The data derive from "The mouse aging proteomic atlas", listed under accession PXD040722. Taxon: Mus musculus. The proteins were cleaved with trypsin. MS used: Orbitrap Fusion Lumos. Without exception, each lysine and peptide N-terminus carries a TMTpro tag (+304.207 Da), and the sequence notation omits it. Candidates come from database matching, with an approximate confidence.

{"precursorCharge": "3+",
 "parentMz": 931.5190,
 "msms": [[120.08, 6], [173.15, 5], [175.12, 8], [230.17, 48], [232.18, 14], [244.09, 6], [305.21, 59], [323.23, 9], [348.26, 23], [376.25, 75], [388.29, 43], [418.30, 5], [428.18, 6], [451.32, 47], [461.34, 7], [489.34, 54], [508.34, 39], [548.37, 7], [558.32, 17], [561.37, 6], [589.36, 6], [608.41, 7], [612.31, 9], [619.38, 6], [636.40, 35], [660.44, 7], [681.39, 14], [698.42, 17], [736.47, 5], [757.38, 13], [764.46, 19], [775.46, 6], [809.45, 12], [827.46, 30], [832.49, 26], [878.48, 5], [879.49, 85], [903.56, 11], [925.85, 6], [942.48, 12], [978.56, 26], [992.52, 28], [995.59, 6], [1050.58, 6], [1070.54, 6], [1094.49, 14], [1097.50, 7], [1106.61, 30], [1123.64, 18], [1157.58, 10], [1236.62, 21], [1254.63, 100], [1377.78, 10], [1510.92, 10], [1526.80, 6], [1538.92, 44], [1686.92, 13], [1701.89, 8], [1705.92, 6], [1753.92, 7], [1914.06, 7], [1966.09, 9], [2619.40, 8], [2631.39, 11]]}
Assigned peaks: y_1 +K (451.32); y_2 +G (508.34); y_3 +W(+3.99) (698.42); y_4 +E (827.46); y_5 +D (942.48); y_6 +Q (1070.54); y_7 +S (1157.58); y_8 +P (1254.63); y_9 +K (1686.92); y_11 +VQ (1914.06); b_1 +A (376.25); b_2 +L (489.34); b_3 +F (636.40); b_4 +Q (764.46); b_5 +D (879.49); b_6 +V (978.56); b_7 +Q (1106.61); b_8 +K (1538.92); b_12 (1966.09); y_3-NH3 (681.39); y_4-H2O (809.45); y_8-H2O (1236.62); a_1 (348.26); a_2 (461.34); a_3 (608.41); a_4 (736.47); a_8 (1510.92); p-NH3+++ (925.85); internal-QD (244.09); internal-PSQD (428.18); internal-QK (561.37); internal-VQK (660.44); internal-DVQK (775.46); Imm-F (120.08); whole tag (305.21)
Suggested sequence: ALFQDVQKPSQDEW(+3.99)GK
ID confidence: highly likely, 90%
Theoretical neutral mass: 2791.5326 Da
Intensity explained: 70%
Bonds covered: 15 of 15
Order not shown by the fragments: none